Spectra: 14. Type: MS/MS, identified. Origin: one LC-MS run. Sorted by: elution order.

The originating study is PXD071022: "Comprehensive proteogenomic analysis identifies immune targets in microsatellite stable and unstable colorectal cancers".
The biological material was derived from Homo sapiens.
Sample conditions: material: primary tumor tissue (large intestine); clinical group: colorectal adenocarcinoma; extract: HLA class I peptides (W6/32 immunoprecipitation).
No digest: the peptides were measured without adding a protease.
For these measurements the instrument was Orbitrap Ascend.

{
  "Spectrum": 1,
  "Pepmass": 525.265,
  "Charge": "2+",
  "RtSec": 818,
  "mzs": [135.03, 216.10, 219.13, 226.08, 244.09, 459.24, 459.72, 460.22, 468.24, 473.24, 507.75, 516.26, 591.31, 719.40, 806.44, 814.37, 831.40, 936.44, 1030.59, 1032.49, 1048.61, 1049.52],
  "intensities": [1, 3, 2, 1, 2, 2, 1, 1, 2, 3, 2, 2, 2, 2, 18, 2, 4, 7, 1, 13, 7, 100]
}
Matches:
#1 NESKRSESL - 99%
Intensity explained: 81% | From protein: GPALPP motifs-containing protein 1 (GPALPP1, Q8IXQ4)
Peak assignments: 219.13 y2, 591.31 y5, 719.40 y6, 806.44 y7, 468.24 y8++, 244.09 b2, 831.40 b7, 459.72 b8++, 459.24 y8-H2O++, 226.08 b2-H2O, 814.37 b7-NH3, 216.10 a2, 516.26 p-H2O++, 1049.52 p, 460.22 RSES internal

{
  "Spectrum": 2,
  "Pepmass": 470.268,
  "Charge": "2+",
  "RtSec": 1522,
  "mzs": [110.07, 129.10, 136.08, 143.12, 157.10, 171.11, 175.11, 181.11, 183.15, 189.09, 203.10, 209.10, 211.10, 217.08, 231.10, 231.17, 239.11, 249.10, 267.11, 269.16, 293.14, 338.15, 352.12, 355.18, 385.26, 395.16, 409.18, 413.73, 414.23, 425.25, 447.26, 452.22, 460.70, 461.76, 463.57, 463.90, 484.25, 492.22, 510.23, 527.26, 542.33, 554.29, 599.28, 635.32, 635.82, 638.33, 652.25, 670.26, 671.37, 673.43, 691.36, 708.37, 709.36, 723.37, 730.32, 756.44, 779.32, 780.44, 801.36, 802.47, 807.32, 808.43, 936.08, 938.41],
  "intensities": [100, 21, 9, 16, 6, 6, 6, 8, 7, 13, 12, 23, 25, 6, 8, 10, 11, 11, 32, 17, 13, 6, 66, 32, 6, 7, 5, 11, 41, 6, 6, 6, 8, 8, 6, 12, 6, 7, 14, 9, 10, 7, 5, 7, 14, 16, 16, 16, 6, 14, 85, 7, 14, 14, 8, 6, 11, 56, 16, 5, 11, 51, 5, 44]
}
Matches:
#1 HEAATKAVL - 99%
Intensity explained: 44% | From protein: Dehydrogenase/reductase SDR family member 7 (DHRS7, Q9Y394)
Peak assignments: 231.17 y2, 673.43 y7, 802.47 y8, 267.11 b2, 338.15 b3, 409.18 b4, 510.23 b5, 638.33 b6, 709.36 b7, 355.18 b7++, 808.43 b8, 249.10 b2-H2O, 492.22 b5-H2O, 691.36 b7-H2O, 239.11 a2, 780.44 a8, 110.07 imm H

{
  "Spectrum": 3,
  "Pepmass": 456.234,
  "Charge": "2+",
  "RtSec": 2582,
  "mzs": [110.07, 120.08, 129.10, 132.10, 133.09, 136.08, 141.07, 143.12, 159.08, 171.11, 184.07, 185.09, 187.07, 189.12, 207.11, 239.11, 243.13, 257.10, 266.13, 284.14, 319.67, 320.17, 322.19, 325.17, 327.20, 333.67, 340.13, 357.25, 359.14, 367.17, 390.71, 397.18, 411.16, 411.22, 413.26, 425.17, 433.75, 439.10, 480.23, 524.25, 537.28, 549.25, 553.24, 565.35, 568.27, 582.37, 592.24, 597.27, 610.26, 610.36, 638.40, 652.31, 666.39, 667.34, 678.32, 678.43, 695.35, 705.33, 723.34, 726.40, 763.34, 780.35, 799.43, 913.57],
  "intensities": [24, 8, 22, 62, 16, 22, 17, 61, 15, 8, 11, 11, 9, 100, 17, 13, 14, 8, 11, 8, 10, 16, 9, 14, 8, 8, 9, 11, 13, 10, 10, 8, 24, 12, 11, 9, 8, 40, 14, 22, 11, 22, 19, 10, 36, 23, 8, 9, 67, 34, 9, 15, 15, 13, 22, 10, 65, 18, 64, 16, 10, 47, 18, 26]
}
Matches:
#1 GETHQGIGL - 99%
Intensity explained: 37% | From protein: Signal transducing adapter molecule 1 (STAM, Q92783)
Peak assignments: 132.10 y1, 189.12 y2, 187.07 b2, 425.17 b4, 553.24 b5, 610.26 b6, 723.34 b7, 171.11 y2-H2O, 705.33 b7-H2O, 763.34 b8-NH3, 159.08 a2, 397.18 a4, 695.35 a7, 367.17 THQ internal, 110.07 imm H

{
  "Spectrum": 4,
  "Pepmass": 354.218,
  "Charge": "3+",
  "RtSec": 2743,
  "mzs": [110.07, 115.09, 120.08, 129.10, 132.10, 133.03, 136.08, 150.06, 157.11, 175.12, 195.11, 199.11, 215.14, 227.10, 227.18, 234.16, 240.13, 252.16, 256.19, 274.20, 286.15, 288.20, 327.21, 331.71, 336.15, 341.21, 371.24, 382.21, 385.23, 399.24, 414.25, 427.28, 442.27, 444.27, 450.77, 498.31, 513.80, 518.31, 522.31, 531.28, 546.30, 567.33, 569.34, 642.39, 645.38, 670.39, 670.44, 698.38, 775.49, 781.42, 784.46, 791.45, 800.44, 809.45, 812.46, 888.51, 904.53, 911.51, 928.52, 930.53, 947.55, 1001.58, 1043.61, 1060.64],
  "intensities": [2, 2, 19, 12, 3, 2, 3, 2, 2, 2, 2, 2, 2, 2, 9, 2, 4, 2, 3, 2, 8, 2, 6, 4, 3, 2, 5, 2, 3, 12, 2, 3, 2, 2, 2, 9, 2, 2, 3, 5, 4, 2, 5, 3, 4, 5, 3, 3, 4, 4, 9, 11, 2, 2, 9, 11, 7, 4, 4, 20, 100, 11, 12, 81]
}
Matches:
#1 RELFARRL - 99%
Intensity explained: 35% | From protein: Exocyst complex component 1 (EXOC1, Q9NV70)
Peak assignments: 132.10 y1, 288.20 y2, 331.71 y5++, 775.49 y6, 904.53 y7, 286.15 b2, 399.24 b3, 546.30 b4, 427.28 y3-NH3, 498.31 y4-NH3, 645.38 y5-NH3, 382.21 b3-NH3, 371.24 a3, 518.31 a4, 1060.64 p, 120.08 imm F

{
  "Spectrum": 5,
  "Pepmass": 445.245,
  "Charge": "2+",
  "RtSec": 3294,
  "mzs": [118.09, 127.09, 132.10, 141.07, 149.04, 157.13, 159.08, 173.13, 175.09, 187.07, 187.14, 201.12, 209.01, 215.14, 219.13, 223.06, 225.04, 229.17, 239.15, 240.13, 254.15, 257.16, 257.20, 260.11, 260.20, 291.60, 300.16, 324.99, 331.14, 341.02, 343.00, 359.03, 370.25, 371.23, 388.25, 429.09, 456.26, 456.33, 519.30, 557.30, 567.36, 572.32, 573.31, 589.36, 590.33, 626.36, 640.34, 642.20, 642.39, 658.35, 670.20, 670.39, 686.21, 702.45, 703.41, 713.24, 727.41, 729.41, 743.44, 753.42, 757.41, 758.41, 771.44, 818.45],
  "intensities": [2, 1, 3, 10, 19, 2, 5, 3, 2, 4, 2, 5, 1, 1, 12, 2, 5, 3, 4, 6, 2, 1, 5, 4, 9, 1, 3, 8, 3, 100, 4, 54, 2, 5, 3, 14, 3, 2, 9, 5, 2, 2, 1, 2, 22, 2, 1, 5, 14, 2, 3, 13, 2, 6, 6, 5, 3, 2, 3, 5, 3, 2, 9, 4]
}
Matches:
#1 ADIAMQKL - 99%
Intensity explained: 16% | From protein: Tight junction protein ZO-3 (TJP3, O95049)
Peak assignments: 132.10 y1, 260.20 y2, 388.25 y3, 519.30 y4, 590.33 y5, 818.45 y7, 187.07 b2, 300.16 b3, 370.25 y3-H2O, 371.23 y3-NH3, 573.31 y5-NH3, 159.08 a2

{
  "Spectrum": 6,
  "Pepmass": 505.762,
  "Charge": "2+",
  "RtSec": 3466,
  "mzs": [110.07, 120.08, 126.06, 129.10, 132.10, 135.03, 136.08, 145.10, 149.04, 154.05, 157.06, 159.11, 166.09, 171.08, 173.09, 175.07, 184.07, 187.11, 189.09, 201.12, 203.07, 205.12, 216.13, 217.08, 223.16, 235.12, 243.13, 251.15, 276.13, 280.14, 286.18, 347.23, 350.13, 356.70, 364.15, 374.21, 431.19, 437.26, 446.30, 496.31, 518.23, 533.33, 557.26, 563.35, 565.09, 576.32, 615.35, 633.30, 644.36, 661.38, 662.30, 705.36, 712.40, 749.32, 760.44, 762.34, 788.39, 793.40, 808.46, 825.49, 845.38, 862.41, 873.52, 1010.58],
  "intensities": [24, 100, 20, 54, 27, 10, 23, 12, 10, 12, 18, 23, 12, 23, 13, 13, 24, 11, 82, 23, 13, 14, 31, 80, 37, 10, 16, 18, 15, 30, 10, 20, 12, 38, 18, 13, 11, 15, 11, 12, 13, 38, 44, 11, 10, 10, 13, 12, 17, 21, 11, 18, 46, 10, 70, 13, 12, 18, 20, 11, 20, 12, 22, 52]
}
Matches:
#1 SDFQSVSKL - 99%
Intensity explained: 20% | From protein: Oxidative stress-responsive serine-rich protein 1 (OSER1, Q9NX31)
Peak assignments: 132.10 y1, 347.23 y3, 446.30 y4, 533.33 y5, 661.38 y6, 808.46 y7, 203.07 b2, 350.13 b3, 644.36 y6-NH3, 175.07 a2, 120.08 imm F

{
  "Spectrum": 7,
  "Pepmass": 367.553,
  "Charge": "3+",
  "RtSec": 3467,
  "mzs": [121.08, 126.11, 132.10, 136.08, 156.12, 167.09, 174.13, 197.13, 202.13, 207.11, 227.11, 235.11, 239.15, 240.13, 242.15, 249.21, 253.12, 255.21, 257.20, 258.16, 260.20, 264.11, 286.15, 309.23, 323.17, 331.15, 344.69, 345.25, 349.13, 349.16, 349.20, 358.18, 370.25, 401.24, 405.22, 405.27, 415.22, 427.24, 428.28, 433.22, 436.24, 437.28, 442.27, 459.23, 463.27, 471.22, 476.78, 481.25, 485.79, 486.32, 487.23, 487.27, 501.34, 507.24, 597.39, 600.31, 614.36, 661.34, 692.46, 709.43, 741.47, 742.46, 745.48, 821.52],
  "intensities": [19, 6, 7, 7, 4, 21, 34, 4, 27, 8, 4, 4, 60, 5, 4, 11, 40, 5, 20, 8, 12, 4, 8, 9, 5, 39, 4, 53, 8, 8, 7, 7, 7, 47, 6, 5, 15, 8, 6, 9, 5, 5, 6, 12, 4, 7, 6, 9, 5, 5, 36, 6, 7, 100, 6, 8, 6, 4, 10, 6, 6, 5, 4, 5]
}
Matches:
#1 SRNELLQKL - 90%
Intensity explained: 12% | From protein: Nuclear nucleic acid-binding protein C1D (C1D, Q13901)
Peak assignments: 132.10 y1, 260.20 y2, 501.34 y4, 358.18 b3, 487.23 b4, 600.31 b5, 370.25 y3-H2O, 227.11 b2-NH3, 235.11 b4-H2O++, 459.23 a4

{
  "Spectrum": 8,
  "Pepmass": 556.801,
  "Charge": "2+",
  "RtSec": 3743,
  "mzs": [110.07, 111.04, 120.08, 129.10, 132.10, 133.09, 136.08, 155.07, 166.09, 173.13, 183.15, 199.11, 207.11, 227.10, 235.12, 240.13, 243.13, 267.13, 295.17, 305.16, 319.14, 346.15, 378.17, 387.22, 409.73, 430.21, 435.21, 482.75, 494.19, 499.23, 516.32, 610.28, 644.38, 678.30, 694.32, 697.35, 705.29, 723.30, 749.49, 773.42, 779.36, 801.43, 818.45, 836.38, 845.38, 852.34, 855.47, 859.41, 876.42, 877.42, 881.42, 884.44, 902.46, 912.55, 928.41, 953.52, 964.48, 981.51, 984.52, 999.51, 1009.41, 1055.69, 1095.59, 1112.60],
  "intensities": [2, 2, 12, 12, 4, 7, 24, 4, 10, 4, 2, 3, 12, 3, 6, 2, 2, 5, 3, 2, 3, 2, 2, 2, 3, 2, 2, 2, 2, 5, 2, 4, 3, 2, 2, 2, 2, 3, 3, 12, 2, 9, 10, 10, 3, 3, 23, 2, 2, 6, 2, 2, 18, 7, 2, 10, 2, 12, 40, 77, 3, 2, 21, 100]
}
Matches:
#1 LPEEQDRLL - 99%
Intensity explained: 43% | From protein: Kinesin-like protein KIF15 (KIF15, Q9NS87)
Peak assignments: 132.10 y1, 516.32 y4, 644.38 y5, 773.42 y6, 902.46 y7, 999.51 y8, 981.51 b8, 884.44 y7-H2O, 964.48 b8-NH3, 183.15 a2, 1112.60 p

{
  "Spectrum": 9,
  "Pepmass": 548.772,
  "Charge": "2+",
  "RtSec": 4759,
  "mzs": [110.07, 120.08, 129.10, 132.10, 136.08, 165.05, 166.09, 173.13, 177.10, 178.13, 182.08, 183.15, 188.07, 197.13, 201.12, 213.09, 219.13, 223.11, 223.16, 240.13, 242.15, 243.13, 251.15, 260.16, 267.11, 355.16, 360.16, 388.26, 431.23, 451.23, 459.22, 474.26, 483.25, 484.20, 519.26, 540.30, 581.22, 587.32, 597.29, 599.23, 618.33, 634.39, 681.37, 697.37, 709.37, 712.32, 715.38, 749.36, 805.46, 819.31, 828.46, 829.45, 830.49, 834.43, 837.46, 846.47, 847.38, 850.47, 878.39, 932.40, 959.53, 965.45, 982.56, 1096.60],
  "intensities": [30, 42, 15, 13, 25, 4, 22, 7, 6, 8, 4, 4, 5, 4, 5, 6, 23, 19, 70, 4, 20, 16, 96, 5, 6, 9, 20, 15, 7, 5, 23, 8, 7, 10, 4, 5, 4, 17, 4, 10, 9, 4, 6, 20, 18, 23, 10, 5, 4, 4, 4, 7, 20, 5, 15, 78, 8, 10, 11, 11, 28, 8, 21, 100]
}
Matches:
#1 KENFVMESL - 90%
Intensity explained: 12% | From protein: InaD-like protein (PATJ, Q8NI35)
Peak assignments: 132.10 y1, 219.13 y2, 519.26 b4, 618.33 b5, 749.36 b6, 965.45 b8, 201.12 y2-H2O, 240.13 b2-H2O, 355.16 b3-NH3, 120.08 imm F
Likely interfering peptide: HLPDFVKQL [z=2] - 251.15 b2, 260.16 y2, 388.26 y3, 634.39 y5, 709.37 b6, 837.46 b7, 846.47 y7

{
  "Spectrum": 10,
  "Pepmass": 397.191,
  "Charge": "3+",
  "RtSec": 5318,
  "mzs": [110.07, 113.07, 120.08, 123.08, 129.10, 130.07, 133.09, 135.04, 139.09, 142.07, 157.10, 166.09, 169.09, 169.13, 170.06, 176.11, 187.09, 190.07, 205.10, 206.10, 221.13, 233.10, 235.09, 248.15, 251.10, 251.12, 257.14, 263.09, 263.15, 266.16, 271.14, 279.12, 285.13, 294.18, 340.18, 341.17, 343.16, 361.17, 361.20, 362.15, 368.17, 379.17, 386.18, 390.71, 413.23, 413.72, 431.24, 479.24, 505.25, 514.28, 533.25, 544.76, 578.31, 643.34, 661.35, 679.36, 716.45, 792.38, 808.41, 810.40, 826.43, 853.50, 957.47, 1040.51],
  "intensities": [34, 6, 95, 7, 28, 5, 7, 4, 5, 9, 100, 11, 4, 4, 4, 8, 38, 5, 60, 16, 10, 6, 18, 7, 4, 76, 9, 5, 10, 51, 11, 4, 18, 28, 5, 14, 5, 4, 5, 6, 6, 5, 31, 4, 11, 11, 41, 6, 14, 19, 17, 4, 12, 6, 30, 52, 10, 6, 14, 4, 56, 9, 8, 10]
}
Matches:
#1 TMMFTFHKF - 99%
Intensity explained: 65% | From protein: Protein S100-A10 (S100A10, P60903)
Peak assignments: 166.09 y1, 294.18 y2, 431.24 y3, 578.31 y4, 679.36 y5, 340.18 y5++, 826.43 y6, 413.72 y6++, 957.47 y7, 479.24 y7++, 544.76 y8++, 233.10 b2, 413.23 y3-H2O, 661.35 y5-H2O, 808.41 y6-H2O, 205.10 a2, 235.09 MM-CO internal, 251.12 MF-CO internal, 257.14 FH-CO internal, 263.09 MM internal, 266.16 HK internal, 279.12 MF internal, 285.13 FH internal, 368.17 TFH-H2O internal, 386.18 TFH internal, 514.28 TFHK internal, 533.25 FTFH internal, 110.07 imm H, 120.08 imm F

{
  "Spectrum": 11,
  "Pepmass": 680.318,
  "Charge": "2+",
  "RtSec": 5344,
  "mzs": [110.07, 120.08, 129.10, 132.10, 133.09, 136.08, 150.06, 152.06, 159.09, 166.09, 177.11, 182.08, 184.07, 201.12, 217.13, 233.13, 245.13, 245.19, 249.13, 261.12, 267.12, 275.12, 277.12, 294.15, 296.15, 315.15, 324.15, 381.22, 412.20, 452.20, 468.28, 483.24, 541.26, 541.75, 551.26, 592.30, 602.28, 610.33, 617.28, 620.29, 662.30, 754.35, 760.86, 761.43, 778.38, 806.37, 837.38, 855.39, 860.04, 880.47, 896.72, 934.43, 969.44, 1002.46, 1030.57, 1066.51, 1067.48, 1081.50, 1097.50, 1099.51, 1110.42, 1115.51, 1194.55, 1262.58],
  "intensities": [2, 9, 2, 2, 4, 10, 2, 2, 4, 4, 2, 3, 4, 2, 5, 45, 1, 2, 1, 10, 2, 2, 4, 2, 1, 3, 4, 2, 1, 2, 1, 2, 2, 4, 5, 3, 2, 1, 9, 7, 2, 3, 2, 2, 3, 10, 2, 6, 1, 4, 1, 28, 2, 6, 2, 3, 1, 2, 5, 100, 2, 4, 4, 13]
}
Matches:
#1 PYPFTHHWQF - 99%
Intensity explained: 73% | From protein: U3 small nucleolar RNA-associated protein 14 homolog A (UTP14A, Q9BVJ6)
Peak assignments: 166.09 y1, 294.15 y2, 617.28 y4, 754.35 y5, 855.39 y6, 1002.46 y7, 1099.51 y8, 1262.58 y9, 261.12 b2, 1194.55 b9, 277.12 y2-NH3, 837.38 y6-H2O, 1081.50 y8-H2O, 541.26 y8-H2O++, 541.75 y8-NH3++, 233.13 a2, 217.13 PF-CO internal, 245.13 PF internal, 249.13 FT internal, 275.12 HH internal, 296.15 HW-CO internal, 315.15 WQ internal, 324.15 HW internal, 452.20 HWQ internal, 483.24 PFTH internal, 620.29 PFTHH internal, 806.37 PFTHHW internal, 110.07 imm H, 120.08 imm F, 136.08 imm Y, 159.09 imm W

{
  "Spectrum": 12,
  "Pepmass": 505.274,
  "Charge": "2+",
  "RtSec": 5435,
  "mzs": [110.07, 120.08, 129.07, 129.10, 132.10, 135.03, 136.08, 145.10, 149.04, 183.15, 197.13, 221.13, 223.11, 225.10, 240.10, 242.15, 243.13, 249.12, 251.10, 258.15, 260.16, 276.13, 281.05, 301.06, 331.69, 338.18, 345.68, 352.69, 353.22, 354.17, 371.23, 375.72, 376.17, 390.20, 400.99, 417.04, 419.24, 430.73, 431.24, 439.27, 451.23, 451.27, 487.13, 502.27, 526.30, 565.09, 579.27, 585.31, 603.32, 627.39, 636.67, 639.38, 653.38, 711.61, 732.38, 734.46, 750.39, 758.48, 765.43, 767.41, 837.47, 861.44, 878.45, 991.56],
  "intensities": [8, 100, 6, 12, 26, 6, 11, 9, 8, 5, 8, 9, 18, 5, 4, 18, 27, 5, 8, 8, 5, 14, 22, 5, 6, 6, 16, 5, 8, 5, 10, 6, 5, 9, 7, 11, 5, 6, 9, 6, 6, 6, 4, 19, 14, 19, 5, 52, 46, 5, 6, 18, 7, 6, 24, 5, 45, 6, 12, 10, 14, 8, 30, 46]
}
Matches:
#1 KEIMTFQL - 99%
Intensity explained: 52% | From protein: Proline-rich nuclear receptor coactivator 2 (PNRC2, Q9NPJ4)
Peak assignments: 132.10 y1, 260.16 y2, 258.15 b2, 371.23 b3, 502.27 b4, 603.32 b5, 750.39 b6, 878.45 b7, 242.15 y2-H2O, 243.13 y2-NH3, 390.20 y3-NH3, 353.22 b3-H2O, 585.31 b5-H2O, 732.38 b6-H2O, 221.13 TF-CO internal, 249.12 TF internal, 276.13 FQ internal, 120.08 imm F

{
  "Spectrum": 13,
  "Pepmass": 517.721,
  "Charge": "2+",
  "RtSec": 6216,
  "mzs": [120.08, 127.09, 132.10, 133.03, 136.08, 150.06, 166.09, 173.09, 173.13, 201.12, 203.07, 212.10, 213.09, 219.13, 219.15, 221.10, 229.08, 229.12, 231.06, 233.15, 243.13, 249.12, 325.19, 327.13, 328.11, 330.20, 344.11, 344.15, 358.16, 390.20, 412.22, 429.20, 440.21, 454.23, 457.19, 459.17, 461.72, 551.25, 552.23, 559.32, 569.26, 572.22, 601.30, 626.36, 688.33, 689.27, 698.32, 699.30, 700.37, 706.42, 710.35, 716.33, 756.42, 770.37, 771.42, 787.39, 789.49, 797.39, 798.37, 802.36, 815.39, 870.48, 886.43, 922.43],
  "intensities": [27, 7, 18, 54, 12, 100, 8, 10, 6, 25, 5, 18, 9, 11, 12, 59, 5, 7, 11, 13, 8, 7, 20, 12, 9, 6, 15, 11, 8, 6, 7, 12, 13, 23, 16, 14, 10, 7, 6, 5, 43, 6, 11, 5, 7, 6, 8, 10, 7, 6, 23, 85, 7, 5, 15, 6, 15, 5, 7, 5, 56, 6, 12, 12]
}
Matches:
#1 [Acetyl]-ADDIDIEAM - 99%
Intensity explained: 25% | From protein: RNA-binding protein 39 (RBM39, Q14498)
Peak assignments: 150.06 y1, 221.10 y2, 229.08 b2, 344.11 b3, 457.19 b4, 572.22 b5, 429.20 a4, 344.15 DDI internal, 358.16 DIE internal, 459.17 DDID internal

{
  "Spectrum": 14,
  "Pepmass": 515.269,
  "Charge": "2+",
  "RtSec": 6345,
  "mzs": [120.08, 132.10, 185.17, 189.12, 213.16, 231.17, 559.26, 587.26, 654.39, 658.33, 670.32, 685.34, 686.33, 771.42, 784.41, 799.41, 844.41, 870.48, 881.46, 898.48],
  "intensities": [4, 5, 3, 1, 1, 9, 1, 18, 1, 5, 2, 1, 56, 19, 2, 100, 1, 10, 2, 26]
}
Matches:
#1 MPALEQLDL - 90%
Intensity explained: 14% | From protein: Transforming growth factor beta activator LRRC32 (LRRC32, Q14392)
Peak assignments: 132.10 y1, 898.48 y8, 670.32 b6, 784.41 y7-NH3, 881.46 y8-NH3